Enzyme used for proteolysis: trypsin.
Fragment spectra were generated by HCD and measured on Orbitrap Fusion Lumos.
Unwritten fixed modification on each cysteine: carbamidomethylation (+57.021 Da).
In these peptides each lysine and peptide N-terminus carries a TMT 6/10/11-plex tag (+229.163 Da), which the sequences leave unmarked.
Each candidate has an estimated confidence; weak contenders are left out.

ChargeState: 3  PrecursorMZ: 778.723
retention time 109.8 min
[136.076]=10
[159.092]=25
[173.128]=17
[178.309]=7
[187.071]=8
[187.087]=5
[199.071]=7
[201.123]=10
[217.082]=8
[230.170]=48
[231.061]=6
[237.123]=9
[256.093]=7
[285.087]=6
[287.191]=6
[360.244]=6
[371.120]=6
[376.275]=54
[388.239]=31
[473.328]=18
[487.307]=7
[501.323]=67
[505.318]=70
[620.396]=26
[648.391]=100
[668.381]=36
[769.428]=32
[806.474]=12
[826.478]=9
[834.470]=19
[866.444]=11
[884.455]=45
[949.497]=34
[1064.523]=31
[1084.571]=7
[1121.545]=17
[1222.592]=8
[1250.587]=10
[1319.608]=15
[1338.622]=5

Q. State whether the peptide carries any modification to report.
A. No.

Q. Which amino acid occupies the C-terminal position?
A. K (lysine).

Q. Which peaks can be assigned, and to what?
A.
m/z 376.275: y1
m/z 505.318: y2
m/z 668.381: y3
m/z 769.428: y4
m/z 884.455: y5
m/z 1084.571: y7
m/z 287.191: b1
m/z 388.239: b2
m/z 501.323: b3
m/z 648.391: b4
m/z 834.470: b5
m/z 949.497: b6
m/z 1064.523: b7
m/z 1121.545: b8
m/z 1250.587: b9
m/z 487.307: y2-H2O
m/z 866.444: y5-H2O
m/z 1319.608: b10-H2O
m/z 360.244: a2
m/z 473.328: a3
m/z 620.396: a4
m/z 806.474: a5
m/z 1222.592: a9
m/z 173.128: int SI-CO
m/z 187.071: int GE
m/z 199.071: int ES-H2O
m/z 201.123: int SI
m/z 217.082: int ES
m/z 231.061: int DD
m/z 136.076: imm. Y
m/z 159.092: imm. W
m/z 230.170: intact tag

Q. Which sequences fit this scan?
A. GTLFWDDGESIDTYEK
Probability: 99%
Also possible: none close